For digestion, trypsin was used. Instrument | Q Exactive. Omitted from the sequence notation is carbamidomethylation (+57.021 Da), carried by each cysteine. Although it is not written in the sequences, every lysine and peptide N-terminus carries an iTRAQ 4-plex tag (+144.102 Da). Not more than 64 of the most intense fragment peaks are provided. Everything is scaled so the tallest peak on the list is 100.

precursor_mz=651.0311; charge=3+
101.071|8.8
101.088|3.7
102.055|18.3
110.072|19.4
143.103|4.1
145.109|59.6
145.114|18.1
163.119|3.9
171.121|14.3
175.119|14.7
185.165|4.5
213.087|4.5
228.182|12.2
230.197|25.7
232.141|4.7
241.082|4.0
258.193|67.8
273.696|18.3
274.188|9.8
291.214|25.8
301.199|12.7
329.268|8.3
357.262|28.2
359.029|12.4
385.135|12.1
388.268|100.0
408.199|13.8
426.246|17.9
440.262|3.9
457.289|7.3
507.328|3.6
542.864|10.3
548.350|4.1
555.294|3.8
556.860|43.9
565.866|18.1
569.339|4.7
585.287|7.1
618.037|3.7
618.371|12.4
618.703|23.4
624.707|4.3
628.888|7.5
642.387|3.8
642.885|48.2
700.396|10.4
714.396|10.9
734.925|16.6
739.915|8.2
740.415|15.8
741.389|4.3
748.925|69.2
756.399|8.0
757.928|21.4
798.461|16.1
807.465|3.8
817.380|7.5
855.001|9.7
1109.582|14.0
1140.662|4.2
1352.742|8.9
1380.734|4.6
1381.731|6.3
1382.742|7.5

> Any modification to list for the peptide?
Modified: yes (phosphorylation on S11).

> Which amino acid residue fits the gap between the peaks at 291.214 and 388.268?
It works out to 97.054, which fits proline (P) (residue mass 97.053).

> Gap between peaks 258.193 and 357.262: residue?
The residue mass of valine (V) is 99.068, which matches the gap of 99.069.

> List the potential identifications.
LVPDGDVKQRS[+79.9663]PK - 99%

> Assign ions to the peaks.
101.071 Q immonium, 145.109 whole tag, 213.087 internal PD, 230.197 a(1), 258.193 b(1), 274.188 y(1)-NH3, 291.214 y(1), 329.268 a(2), 357.262 b(2), 385.135 internal PDGD, 388.268 y(2), 457.289 y(3)-H3PO4, 507.328 y(6)-H3PO4(2+), 556.860 y(7)-H3PO4(2+), 569.339 b(4), 618.371 precursor-H3PO4(3+), 618.703 precursor-H3PO4(3+) isotope, 642.885 y(9)-H3PO4(2+), 700.396 y(10)-H3PO4(2+), 741.389 b(6), 748.925 y(11)-H3PO4(2+), 756.399 internal PDGDVK, 798.461 y(12)-H3PO4(2+), 1382.742 y(9)